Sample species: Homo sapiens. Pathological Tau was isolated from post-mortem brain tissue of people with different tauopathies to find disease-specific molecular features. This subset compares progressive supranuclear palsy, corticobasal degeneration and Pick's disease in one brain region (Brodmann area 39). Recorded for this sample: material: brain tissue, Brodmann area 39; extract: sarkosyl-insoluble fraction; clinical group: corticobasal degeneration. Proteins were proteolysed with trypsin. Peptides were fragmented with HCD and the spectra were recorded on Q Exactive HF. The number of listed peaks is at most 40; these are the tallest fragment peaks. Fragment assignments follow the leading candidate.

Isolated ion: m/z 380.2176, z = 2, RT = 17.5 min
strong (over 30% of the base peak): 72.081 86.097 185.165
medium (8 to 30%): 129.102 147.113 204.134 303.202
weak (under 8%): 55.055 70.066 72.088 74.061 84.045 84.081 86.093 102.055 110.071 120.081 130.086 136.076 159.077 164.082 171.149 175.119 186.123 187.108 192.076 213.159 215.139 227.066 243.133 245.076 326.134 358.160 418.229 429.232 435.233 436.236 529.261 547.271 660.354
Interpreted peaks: 72.081 = immonium V, 84.045 = immonium E-18, 84.081 = immonium K-17, 86.097 = immonium L/I, 102.055 = immonium E, 129.102 = y1-18, 130.086 = y1-17, 147.113 = y1, 185.165 = a2, 186.123 = y2-18, 187.108 = y2-17, 204.134 = y2, 213.159 = b2, 215.139 = LE-28 internal, 227.066 = ED-18 internal, 243.133 = LE internal, 245.076 = ED internal, 303.202 = y3, 358.160 = LED internal, 418.229 = y4, 529.261 = y5-18, 547.271 = y5, 660.354 = y6
Best hit: VLEDVGK, probability 0.99
Modified residues: none
Elemental formula: C33H58N8O12
Calculated monoisotopic mass: 758.4174 Da
Precursor mass error: +4.2 ppm
Share of listed intensity explained: 88%
Backbone bonds with an ion: 6 of 6
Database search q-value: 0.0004
Protein match: Protein kinase C and casein kinase substrate in neurons protein 1 (PACSIN1, Q9BY11)
Protein positions: 212-218
Precursor neutral mass: 758.421 Da
Residues the ladder does not order: none